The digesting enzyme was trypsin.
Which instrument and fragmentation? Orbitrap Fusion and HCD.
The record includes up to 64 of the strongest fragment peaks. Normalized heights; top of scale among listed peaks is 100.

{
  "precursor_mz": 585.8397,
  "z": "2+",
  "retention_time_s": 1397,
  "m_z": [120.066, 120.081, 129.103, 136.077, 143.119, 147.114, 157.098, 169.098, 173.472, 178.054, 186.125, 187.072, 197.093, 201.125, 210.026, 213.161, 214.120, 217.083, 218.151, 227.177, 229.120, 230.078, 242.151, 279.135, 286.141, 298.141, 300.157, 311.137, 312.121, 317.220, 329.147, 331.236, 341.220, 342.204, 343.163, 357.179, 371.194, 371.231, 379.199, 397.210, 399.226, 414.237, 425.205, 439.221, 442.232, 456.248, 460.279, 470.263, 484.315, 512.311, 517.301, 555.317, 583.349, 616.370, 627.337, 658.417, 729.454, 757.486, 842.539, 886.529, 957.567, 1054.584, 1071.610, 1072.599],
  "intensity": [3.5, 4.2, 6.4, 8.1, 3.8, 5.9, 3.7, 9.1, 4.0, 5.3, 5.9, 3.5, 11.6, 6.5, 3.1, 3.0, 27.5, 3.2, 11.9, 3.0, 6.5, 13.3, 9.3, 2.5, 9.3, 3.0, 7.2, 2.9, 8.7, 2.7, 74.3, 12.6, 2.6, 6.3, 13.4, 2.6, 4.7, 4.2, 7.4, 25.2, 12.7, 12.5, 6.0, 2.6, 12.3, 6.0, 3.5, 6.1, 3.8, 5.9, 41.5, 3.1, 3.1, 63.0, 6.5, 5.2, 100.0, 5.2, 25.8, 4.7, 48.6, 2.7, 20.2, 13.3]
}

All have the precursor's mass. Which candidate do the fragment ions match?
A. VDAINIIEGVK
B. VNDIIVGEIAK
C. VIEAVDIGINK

B - VNDIIVGEIAK. How many b and y ions does each candidate match? 5 for A, 14 for B and 6 for C.

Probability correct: 99%
Interpreted peaks: 129.103: y1-H2O, 147.114: y1, 157.098: int(VG), 186.125: a2, 187.072: int(GE), 197.093: b2-NH3, 201.125: y2-NH3, 213.161: int(IV), 214.120: b2, 218.151: y2, 227.177: int(II), 229.120: int(DI), 230.078: int(ND), 286.141: int(VGE), 300.157: int(GEI), 311.137: b3-H2O, 312.121: b3-NH3, 329.147: b3, 331.236: y3, 342.204: int(DII), 343.163: int(NDI), 371.194: int(GEIA), 399.226: int(IVGE), 414.237: a4, 425.205: b4-NH3, 442.232: b4, 456.248: int(NDII), 460.279: y4, 517.301: y5, 555.317: b5, 616.370: y6, 729.454: y7, 842.539: y8, 957.567: y9, 1054.584: y10-NH3, 1071.610: y10